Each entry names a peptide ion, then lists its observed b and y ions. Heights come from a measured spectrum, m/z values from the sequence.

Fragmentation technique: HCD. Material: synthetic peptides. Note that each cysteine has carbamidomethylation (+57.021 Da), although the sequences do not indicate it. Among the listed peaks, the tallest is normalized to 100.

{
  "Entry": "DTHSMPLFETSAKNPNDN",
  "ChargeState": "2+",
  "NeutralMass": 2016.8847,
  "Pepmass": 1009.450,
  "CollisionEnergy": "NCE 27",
  "peak_mz": [354.141, 441.173, 459.183, 572.213, 573.226, 701.321, 772.358, 780.362, 782.350, 859.390, 885.909, 901.412, 929.419, 943.423, 951.936, 960.438, 1058.461, 1089.481, 1159.509, 1236.549, 1445.673, 1446.686],
  "I": [38, 100, 87, 68, 35, 21, 10, 9, 17, 17, 12, 35, 17, 73, 30, 17, 17, 10, 10, 10, 13, 45],
  "ion": ["b3", "b4", "y4", "b5", "y5", "y6", "y7", "b14(2+)", "b7", "y8", "b16(2+)", "y16(2+)", "b8", "b17(2+)", "y17(2+)", "y9", "b9", "y10", "b10", "y11", "b13", "y13"]
}

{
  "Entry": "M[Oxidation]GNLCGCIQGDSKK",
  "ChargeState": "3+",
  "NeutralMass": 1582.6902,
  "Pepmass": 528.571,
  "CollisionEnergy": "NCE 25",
  "peak_mz": [147.113, 181.624, 205.064, 267.648, 275.208, 319.107, 331.677, 362.240, 388.219, 432.191, 468.234, 477.267, 496.745, 534.288, 576.760, 592.222, 633.302, 649.243, 662.347, 690.324, 718.835, 775.431, 809.274, 922.358, 935.461, 992.483, 1050.417, 1152.514],
  "I": [8, 1, 24, 6, 2, 16, 13, 13, 16, 13, 9, 3, 100, 71, 81, 12, 57, 7, 59, 44, 63, 19, 23, 3, 2, 6, 1, 2],
  "ion": ["y1", "y3(2+)", "b2", "y5(2+)", "y2", "b3", "y6(2+)", "y3", "y7(2+)", "b4", "y8(2+)", "y4", "y9(2+)", "y5", "y10(2+)", "b5", "y11(2+)", "b6", "y6", "y12(2+)", "y13(2+)", "y7", "b7", "b8", "y8", "y9", "b9", "y10"]
}

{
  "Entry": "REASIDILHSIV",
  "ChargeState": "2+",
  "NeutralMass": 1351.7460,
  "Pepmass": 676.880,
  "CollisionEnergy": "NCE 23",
  "peak_mz": [455.261, 518.283, 557.304, 561.799, 568.345, 618.341, 672.331, 681.429, 785.415, 796.456, 898.499, 1035.558],
  "I": [15, 60, 3, 100, 5, 83, 17, 8, 8, 2, 35, 8],
  "ion": ["y4", "b9(2+)", "b5", "b10(2+)", "y5", "b11(2+)", "b6", "y6", "b7", "y7", "b8", "b9"]
}

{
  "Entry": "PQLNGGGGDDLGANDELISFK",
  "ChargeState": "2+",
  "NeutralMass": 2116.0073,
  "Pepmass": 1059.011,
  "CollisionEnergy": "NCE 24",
  "peak_mz": [147.113, 226.119, 294.181, 339.203, 381.213, 453.246, 494.297, 510.267, 567.289, 607.381, 624.310, 681.331, 736.424, 796.358, 804.381, 832.892, 851.451, 889.913, 911.385, 946.455, 965.494, 1010.485, 1024.469, 1036.531, 1081.491, 1093.552, 1152.528, 1206.636, 1266.571, 1321.663, 1381.598, 1436.690, 1493.712, 1510.641, 1550.733, 1607.755, 1623.724, 1664.776, 1736.809, 1778.819, 1823.841, 1891.903, 1970.909],
  "I": [12, 70, 22, 42, 100, 36, 26, 7, 5, 18, 4, 2, 21, 32, 1, 3, 9, 4, 36, 24, 18, 7, 20, 14, 4, 50, 8, 29, 5, 21, 13, 5, 8, 9, 11, 11, 7, 25, 21, 17, 4, 13, 1],
  "ion": ["y1", "b2", "y2", "b3", "y3", "b4", "y4", "b5", "b6", "y5", "b7", "b8", "y6", "b9", "y16(2+)", "y17(2+)", "y7", "y18(2+)", "b10", "y19(2+)", "y8", "y20(2+)", "b11", "y9", "b12", "y10", "b13", "y11", "b14", "y12", "b15", "y13", "y14", "b16", "y15", "y16", "b17", "y17", "b18", "y18", "b19", "y19", "b20"]
}